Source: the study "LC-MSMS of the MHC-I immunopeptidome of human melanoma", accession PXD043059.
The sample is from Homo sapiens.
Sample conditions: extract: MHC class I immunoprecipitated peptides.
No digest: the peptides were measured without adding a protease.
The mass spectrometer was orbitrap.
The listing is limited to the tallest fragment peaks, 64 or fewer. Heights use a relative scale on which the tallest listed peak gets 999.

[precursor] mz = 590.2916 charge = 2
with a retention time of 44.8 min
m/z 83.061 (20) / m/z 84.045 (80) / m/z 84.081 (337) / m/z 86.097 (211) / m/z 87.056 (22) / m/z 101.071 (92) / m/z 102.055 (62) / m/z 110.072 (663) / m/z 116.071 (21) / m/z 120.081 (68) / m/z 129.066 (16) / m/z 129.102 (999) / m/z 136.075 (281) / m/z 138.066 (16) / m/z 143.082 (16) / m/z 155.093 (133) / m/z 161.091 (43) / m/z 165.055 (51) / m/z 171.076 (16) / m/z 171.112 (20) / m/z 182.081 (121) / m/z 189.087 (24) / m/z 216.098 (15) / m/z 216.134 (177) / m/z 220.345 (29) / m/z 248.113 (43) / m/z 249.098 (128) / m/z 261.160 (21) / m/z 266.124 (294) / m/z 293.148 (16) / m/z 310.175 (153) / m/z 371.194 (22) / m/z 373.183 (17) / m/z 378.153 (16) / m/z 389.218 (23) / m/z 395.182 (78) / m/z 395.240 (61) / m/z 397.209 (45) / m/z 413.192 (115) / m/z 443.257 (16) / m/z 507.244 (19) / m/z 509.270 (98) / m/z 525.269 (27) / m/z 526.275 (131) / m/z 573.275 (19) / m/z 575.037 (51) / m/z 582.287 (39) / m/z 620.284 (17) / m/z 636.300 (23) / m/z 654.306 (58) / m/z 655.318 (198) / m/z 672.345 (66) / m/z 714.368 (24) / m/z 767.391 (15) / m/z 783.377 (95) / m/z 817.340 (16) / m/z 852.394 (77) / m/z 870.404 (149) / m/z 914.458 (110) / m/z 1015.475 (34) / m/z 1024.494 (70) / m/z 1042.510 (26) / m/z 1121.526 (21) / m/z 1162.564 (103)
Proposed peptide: HQFLEQSKY (confident, 99%)
PTMs: none
Formula: C54H78N14O16
Calculated monoisotopic mass: 1178.5720 Da
Error: -2.9 ppm
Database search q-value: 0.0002
From protein: DCN1-like protein 4 (DCUN1D4, Q92564)
Measured neutral mass: 1178.569 Da
Stretches of unproven order: none
Marked peaks: 182.081 (y1), 310.175 (y2), 397.209 (y3), 525.269 (y4), 654.306 (y5), 767.391 (y6), 914.458 (y7), 1042.510 (y8), 266.124 (b2), 413.192 (b3), 526.275 (b4), 655.318 (b5), 783.377 (b6), 870.404 (b7), 293.148 (y2-NH3), 636.300 (y5-H2O), 248.113 (b2-H2O), 249.098 (b2-NH3), 395.182 (b3-H2O), 852.394 (b7-H2O), 216.098 (internal QS), 216.134 (internal SK), 261.160 (internal FL), 371.194 (internal LEQ), 389.218 (internal QFL), 84.045 (Imm-E-H2O), 84.081 (Imm-K-NH3), 86.097 (Imm-L/I), 101.071 (Imm-Q), 102.055 (Imm-E), 110.072 (Imm-H), 120.081 (Imm-F), 136.075 (Imm-Y)